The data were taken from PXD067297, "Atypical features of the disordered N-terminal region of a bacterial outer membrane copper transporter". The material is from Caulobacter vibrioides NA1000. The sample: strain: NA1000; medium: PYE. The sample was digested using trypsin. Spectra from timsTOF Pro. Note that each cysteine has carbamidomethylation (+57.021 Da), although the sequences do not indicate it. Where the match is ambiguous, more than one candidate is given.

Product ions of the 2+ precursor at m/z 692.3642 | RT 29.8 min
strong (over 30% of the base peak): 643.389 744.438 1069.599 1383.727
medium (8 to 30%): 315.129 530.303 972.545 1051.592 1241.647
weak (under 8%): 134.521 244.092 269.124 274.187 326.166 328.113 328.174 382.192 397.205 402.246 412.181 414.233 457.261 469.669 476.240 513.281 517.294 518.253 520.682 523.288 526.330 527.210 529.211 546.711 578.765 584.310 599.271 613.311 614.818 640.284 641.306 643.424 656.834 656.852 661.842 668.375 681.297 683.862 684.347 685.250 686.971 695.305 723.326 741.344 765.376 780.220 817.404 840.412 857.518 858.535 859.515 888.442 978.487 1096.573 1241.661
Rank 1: AAGDPDLTIQAGVR
Confidence: 99%
Modified residues: none; Elemental formula: C58H98N18O21; Calculated monoisotopic mass: 1382.7154 Da; Error: -1.1 ppm; Explained intensity: 77%; Backbone bonds with an ion: 10 of 13; Measured neutral mass: 1382.714 Da
Peaks accounted for:
internal-AGD: 244.092
y_2: 274.187
b_4: 315.129
internal-DPD: 328.113
y_4: 402.246
b_5: 412.181
internal-TIQA: 414.233
y_5-NH3: 513.281
b_6: 527.210
y_5: 530.303
y_11-NH3++: 584.310
y_6: 643.389
y_13++: 656.852
b_8-H2O: 723.326
b_8: 741.344
y_7: 744.438
y_8: 857.518
y_9: 972.545
y_10-H2O: 1051.592
y_10: 1069.599
y_12: 1241.647
prec: 1383.727